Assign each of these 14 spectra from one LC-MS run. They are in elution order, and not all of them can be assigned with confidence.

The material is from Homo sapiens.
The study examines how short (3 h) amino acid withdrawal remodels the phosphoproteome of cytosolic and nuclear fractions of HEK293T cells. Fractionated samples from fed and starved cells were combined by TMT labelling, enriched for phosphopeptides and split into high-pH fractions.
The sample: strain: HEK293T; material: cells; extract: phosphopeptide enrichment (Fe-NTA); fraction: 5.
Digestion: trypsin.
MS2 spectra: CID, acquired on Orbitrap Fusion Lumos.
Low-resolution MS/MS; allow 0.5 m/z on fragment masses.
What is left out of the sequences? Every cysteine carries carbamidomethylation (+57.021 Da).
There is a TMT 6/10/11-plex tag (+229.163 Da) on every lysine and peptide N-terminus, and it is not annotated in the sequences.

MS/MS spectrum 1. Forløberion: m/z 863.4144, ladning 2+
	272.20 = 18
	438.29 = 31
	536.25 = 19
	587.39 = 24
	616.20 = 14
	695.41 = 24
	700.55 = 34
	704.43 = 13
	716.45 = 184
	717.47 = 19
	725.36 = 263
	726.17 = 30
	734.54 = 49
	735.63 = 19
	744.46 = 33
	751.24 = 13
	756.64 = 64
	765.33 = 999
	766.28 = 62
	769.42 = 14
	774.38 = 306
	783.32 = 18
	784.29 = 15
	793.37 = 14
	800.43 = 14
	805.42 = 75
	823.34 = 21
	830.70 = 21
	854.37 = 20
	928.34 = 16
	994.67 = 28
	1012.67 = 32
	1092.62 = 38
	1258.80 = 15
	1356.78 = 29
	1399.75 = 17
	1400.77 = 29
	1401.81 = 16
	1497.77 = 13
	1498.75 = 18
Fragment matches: 272.20 y2 | 587.39 b1 | 700.55 b2 | 438.29 y4-98 | 928.34 y7-98 | 769.42 b3-98 | 1092.62 b5-98 | 1356.78 b7-98
Interpretation: KLS(ph)RS(ph)PS(ph)PR, probable
Chemical formula: C59[13C]8H121N18[15N]2O26P3
Calculated mass: 1724.8183 Da
Matched intensity: 8%
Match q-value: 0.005
Observed mass: 1724.814 Da

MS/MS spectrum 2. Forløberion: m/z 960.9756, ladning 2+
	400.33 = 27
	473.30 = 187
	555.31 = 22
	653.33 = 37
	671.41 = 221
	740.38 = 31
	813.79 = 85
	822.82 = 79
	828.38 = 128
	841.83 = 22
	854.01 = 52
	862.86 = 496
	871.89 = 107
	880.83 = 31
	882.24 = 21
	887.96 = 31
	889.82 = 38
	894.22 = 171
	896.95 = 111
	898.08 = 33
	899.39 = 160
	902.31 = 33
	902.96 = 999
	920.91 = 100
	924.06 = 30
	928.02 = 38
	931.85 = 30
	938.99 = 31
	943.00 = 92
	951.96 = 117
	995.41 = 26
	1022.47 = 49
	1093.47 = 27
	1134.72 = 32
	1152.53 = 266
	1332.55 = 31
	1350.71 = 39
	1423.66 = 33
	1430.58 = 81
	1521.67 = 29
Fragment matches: 473.30 y2 | 671.41 y4 | 1022.47 y7 | 1093.47 y8 | 555.31 b3 | 828.38 b6 | 899.39 b7 | 653.33 y4-18 | 740.38 y5-98 | 995.41 y8-98 | 882.24 b7-17 | 1152.53 b10-98 | 1350.71 b12-98 | 1430.58 b12-18 | 951.96 prec-18^2
Interpretation: PNNSGEAPSS(ph)PTPK, likely; PNNSGEAPS(ph)SPTPK, unlikely
Observed mass: 1919.937 Da

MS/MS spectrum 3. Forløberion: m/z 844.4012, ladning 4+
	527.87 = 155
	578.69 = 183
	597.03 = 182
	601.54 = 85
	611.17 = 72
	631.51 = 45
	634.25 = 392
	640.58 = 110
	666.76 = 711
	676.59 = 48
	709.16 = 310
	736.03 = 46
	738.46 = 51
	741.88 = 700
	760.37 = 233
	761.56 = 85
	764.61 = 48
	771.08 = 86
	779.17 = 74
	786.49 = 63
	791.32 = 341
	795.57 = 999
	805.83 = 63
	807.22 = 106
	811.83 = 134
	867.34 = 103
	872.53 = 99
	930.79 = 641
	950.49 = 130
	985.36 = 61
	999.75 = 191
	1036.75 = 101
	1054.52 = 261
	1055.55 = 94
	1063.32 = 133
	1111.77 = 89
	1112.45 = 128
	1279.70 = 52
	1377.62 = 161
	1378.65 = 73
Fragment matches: none made
Interpretation: not identified
Observed mass: 3373.576 Da

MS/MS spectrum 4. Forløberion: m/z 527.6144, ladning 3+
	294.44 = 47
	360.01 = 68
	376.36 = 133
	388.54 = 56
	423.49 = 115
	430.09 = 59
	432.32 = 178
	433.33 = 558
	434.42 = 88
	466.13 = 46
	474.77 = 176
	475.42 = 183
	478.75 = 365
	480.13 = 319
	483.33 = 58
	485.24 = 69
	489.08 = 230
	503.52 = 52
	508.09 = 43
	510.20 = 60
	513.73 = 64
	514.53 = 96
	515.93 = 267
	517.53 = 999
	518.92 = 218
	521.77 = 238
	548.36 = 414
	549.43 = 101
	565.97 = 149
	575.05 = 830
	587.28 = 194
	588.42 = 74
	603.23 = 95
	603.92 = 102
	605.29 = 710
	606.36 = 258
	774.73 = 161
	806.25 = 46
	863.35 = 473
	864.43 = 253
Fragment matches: 376.36 y1 | 433.33 y2 | 548.36 y3 | 605.29 y4 | 360.01 y5^2 | 388.54 y6^2 | 503.52 b3 | 806.25 b6 | 863.35 b7 | 432.32 b7^2 | 489.08 b8^2 | 517.53 b9^2 | 575.05 b10^2 | 603.23 b11^2 | 587.28 y4-18 | 485.24 b3-18 | 423.49 b7-18^2 | 565.97 b10-18^2 | 475.42 a3 | 521.77 prec-18^3 | 434.42 y2+i | 549.43 y3+i | 606.36 y4+i | 864.43 b7+i
Interpretation: GS(-h2o)FSDTGLGDGK, possible; GSFS(-h2o)DTGLGDGK, unlikely; GSFSDT(-h2o)GLGDGK, unlikely
Observed mass: 1579.821 Da

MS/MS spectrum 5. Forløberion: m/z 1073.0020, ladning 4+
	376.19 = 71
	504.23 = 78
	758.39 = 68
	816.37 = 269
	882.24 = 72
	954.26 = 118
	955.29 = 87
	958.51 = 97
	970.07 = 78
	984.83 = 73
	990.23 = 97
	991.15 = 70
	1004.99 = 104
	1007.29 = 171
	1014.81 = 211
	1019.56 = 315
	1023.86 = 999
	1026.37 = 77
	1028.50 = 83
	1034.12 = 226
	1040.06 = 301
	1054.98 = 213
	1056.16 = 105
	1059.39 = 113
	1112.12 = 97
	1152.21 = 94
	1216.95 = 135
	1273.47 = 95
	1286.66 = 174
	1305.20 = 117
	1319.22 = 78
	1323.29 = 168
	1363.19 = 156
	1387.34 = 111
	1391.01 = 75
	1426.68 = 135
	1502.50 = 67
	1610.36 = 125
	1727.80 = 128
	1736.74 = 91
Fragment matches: 376.19 y1 | 504.23 y2 | 816.37 y5 | 1286.66 y9 | 758.39 y11^2 | 1112.12 y27^3 | 1323.29 b22^2 | 1387.34 b23^2 | 1059.39 y8-98 | 1727.80 b29-18^2 | 1273.47 b21^2 or y21-98^2 | 1736.74 b29^2 or b30-98^2
Interpretation: AQNLPDSSPTQNYISM(ox)HSSQNVQTQESSS(ph)PQSQK with an M+1 precursor, possible; AQNLPDSSPTQNYISM(ox)HSSQNVQTQES(ph)SSPQSQK with an M+1 precursor, unlikely; AQNLPDSSPTQNYISM(ox)HSSQNVQTQESS(ph)SPQSQK with an M+1 precursor, unlikely; AQNLPDSS(ph)PTQNYISM(ox)HSSQNVQTQESSSPQSQK with an M+1 precursor, unlikely
Observed mass: 4287.979 Da (M+1 peak)

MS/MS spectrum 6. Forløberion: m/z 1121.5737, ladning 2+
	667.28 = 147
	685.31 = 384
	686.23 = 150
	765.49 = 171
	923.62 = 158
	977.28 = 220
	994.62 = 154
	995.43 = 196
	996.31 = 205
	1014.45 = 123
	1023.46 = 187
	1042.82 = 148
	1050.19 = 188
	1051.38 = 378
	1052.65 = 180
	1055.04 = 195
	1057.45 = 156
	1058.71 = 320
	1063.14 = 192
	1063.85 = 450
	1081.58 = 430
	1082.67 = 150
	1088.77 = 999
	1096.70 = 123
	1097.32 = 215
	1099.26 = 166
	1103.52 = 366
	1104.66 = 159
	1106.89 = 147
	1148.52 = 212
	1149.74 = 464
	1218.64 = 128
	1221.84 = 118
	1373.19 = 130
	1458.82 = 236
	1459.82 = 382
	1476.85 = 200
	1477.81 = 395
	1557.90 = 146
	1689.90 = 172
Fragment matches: 923.62 y9 | 994.62 y10 | 1051.38 y11 | 1148.52 y12 | 1476.85 y16 | 765.49 b4 | 1218.64 y13-17 | 667.28 b4-98 | 995.43 b8-98 | 1149.74 b10-98 | 1458.82 y16-18 or a13
Interpretation: RS(ph)PDAVASPGAPAPAPAPFR with an M+1 precursor, likely; RSPDAVAS(ph)PGAPAPAPAPFR with an M+1 precursor, unlikely
Observed mass: 2241.133 Da (M+1 peak)

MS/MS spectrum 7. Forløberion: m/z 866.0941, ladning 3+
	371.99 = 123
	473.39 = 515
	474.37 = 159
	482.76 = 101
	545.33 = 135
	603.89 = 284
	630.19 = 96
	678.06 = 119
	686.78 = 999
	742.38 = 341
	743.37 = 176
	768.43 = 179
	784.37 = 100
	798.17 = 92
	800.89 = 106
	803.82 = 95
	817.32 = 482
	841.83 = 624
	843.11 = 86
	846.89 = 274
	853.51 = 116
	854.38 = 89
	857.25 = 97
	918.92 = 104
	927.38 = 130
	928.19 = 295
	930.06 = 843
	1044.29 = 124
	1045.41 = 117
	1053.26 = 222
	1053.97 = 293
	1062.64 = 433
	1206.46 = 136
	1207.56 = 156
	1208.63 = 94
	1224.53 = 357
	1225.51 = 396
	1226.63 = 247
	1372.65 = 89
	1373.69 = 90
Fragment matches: 473.39 y2 | 742.38 y5 | 371.99 y5^2 | 686.78 y11^2 | 1224.53 b10 | 1206.46 b10-18 | 603.89 b10-18^2 | 843.11 b15-98^2 | 678.06 b4 or y11-17^2 | 927.38 b16^2 or b17-98^2 | 474.37 y2+i | 743.37 y5+i
Interpretation: SPS(ph)PASTSTVPNMTDAPTAPK with an M+1 precursor, unlikely; SPSPASTST(ph)VPN(deam)MTDAPTAPK, unlikely; SPSPASTS(ph)TVPNMTDAPTAPK with an M+1 precursor, unlikely; S(ph)PSPASTSTVPNMTDAPTAPK with an M+1 precursor, unlikely
Observed mass: 2595.260 Da (M+1 peak)

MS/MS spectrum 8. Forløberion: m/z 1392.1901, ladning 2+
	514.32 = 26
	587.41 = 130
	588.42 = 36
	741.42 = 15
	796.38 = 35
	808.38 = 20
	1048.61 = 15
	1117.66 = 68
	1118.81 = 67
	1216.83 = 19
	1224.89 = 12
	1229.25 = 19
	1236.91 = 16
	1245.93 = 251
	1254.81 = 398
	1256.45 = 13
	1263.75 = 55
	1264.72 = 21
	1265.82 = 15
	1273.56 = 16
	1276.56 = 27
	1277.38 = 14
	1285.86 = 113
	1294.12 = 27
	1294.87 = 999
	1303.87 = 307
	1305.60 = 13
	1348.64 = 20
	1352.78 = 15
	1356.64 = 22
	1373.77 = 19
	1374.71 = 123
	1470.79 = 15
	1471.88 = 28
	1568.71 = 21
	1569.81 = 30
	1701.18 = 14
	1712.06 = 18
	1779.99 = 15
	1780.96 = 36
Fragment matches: 514.32 y4 | 1568.71 y13 | 587.41 b1 | 808.38 y8-98 | 1373.77 y12-98 | 1470.79 y13-98 | 1117.66 b7-98 | 1294.87 b8-18 | 1779.99 b12-98 | 588.42 b1+i
Interpretation: KPGPPLS(ph)PEIRS(ph)PAGS(ph)PELR, probable
Chemical formula: C108[13C]8H196N29[15N]2O41P3
Calculated mass: 2782.3627 Da
Matched intensity: 43%
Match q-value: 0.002
Observed mass: 2782.366 Da

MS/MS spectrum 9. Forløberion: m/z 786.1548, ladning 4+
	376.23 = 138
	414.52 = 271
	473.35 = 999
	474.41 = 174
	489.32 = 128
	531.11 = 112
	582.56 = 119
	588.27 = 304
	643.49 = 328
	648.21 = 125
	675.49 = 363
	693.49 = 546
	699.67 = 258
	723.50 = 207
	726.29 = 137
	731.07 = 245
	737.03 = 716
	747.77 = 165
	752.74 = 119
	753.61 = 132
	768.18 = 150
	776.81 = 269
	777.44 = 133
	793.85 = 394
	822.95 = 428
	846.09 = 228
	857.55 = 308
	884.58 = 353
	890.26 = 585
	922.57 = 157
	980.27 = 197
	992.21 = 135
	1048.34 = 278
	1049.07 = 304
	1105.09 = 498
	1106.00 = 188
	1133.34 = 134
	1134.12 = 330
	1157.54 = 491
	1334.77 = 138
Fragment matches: 376.23 y1 | 473.35 y2 | 588.27 y3 | 675.49 y4 | 693.49 b8^2 | 1048.34 b16^2 | 1105.09 b17^2 | 1334.77 b22^2 | 474.41 y2+i
Interpretation: QKEDVEVVGGS(ph)DGEGAIGLSSDPK with an M+1 precursor, possible; QKEDVEVVGGSDGEGAIGLS(ph)SDPK with an M+1 precursor, unlikely
Observed mass: 3140.590 Da (M+1 peak)

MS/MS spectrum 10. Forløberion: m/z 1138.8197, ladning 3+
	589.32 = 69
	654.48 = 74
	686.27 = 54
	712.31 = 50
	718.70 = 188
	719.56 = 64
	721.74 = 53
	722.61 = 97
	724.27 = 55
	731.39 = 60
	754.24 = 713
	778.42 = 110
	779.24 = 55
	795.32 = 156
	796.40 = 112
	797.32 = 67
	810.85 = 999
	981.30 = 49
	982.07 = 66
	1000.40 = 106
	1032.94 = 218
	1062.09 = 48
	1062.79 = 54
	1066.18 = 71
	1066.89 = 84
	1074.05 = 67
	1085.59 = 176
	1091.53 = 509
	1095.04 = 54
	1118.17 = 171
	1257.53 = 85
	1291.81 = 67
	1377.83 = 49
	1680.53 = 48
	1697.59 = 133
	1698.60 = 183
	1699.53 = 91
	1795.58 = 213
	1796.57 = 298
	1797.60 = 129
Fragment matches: 1698.60 y15 | 1795.58 y16 | 724.27 b4 | 795.32 b5 | 654.48 b10^2 | 718.70 b11^2 | 754.24 b12^2 | 810.85 b13^2 | 1066.18 b18^2 | 1032.94 b26^3 | 1680.53 y15-18 | 1697.59 y16-98 | 778.42 b5-17 | 1062.09 b28-98^3 | 779.24 b5-17+i | 1699.53 y15+i
Interpretation: M(ox)LPHAPGVQMQAIPEDAVHEDS(ph)GDEDGED, likely; MLPHAPGVQM(ox)QAIPEDAVHEDS(ph)GDEDGED, unlikely
Observed mass: 3413.437 Da

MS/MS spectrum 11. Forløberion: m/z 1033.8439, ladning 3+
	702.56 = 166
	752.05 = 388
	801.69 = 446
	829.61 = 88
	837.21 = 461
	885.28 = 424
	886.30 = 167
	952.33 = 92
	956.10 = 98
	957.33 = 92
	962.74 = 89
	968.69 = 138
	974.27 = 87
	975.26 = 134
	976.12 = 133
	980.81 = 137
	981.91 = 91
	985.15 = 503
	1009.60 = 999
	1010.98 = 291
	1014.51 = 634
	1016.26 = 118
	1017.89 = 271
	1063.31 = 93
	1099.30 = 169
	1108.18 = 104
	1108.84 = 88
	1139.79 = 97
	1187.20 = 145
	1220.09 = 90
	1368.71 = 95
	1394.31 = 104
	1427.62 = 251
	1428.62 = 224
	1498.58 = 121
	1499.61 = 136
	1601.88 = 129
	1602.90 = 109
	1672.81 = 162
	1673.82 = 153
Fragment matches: 885.28 y10 | 1427.62 y16 | 1498.58 y17 | 829.61 b7 | 702.56 b13^2 | 752.05 b14^2 | 1601.88 b15 | 801.69 b15^2 | 1672.81 b16 | 837.21 b16^2 | 1108.18 b22^2 | 1099.30 b22-18^2 | 886.30 y10+i | 1428.62 y16+i | 1499.61 y17+i | 1602.90 b15+i | 1673.82 b16+i
Interpretation: LASPSGSTSSGLEVVAPEGTSAPGGGPGTLDD, possible
Observed mass: 3098.510 Da

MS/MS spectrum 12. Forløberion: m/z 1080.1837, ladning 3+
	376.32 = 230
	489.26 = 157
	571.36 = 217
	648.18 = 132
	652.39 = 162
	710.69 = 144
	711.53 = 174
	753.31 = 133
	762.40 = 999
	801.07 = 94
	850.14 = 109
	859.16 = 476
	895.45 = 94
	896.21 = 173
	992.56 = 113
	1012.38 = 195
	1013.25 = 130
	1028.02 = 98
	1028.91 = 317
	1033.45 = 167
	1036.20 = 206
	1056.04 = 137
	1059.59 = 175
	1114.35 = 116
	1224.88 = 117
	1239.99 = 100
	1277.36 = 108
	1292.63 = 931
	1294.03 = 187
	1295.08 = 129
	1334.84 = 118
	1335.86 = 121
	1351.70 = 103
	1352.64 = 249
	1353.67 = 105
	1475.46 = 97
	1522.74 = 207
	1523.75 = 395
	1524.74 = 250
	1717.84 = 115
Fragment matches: 376.32 y1 | 489.26 y2 | 652.39 y3 | 1012.38 y6 | 1351.70 y9 | 859.16 y12^2 | 1334.84 y21^2 | 571.36 b3 | 1522.74 b12 | 1114.35 b18^2 | 1294.03 b21^2 | 850.14 y12-18^2 | 895.45 b15-98^2 | 753.31 b12-17^2 or b12-18^2 | 1013.25 y6+i
Interpretation: LLN(deam)GNHENGDLDPT(ph)SPLENMDYIK, likely; LLNGNHEN(deam)GDLDPT(ph)SPLENMDYIK, unlikely
Observed mass: 3237.529 Da

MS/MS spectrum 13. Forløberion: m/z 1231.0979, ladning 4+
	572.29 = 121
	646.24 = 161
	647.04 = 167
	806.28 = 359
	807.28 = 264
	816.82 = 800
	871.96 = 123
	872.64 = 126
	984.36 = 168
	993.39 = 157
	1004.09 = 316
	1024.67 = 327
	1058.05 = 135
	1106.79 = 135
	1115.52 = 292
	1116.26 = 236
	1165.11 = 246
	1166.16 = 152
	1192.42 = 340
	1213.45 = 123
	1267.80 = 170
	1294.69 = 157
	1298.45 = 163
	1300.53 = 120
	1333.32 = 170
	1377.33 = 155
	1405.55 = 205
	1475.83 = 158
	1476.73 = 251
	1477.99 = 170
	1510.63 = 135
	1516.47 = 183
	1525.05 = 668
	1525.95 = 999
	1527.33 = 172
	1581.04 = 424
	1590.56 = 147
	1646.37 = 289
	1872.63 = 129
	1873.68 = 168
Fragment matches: 1333.32 y21^2 | 1525.05 y25^2 | 806.28 b5 | 1267.80 y20-18^2 | 1475.83 y25-98^2
Interpretation: QEDGFPMQELQVLQPQASLESSTQRLSDGEINAQES(ph)TYK with an M+1 precursor, unlikely; QEDGFPMQELQVLQPQASLESSTQRLSDGEINAQEST(ph)YK with an M+1 precursor, unlikely; QEDGFPMQELQVLQPQASLESSTQRLSDGEINAQESTY(ph)K with an M+1 precursor, unlikely; QEDGFPMQELQVLQPQAS(ph)LESSTQRLSDGEINAQESTYK with an M+1 precursor, unlikely
Observed mass: 4920.362 Da (M+1 peak)

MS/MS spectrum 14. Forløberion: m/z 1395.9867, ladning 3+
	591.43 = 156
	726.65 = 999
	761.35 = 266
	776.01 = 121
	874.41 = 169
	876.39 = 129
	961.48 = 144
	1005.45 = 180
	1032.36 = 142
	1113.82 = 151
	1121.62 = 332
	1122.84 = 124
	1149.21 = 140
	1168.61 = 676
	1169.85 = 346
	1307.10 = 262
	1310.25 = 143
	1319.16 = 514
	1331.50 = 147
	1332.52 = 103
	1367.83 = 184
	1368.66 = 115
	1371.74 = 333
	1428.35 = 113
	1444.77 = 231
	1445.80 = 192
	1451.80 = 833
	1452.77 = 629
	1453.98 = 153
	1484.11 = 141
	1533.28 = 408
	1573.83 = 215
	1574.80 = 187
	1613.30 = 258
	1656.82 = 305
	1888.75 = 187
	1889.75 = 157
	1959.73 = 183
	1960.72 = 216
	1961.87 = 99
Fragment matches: 591.43 y3 | 876.39 y6 | 1005.45 y7 | 1168.61 y8 | 1451.80 y11 | 726.65 y11^2 | 776.01 y12^2 | 1032.36 y16^2 | 1113.82 y17^2 | 1149.21 y18^2 | 874.41 b6 | 961.48 b7 | 1121.62 b8 | 1331.50 b10 | 1444.77 b11 | 1573.83 b12 | 1888.75 b15 | 1959.73 b16 | 1367.83 b22^2 | 761.35 b5 or y5 | 1484.11 y24^2 or y25-98^2 | 1332.52 b10+i | 1445.80 b11+i | 1452.77 y11+i | 1574.80 b12+i | 1889.75 b15+i | 1960.72 b16+i
Interpretation: TLDSDISCPLLESDLAYS(ph)DDDVPSVYEN(deam)GLSQK with an M+1 precursor, probable
Chemical formula: C171[13C]8H281N38[15N]2O70PS
Calculated mass: 4183.9326 Da
Matched intensity: 69%
Observed mass: 4184.938 Da (M+1 peak)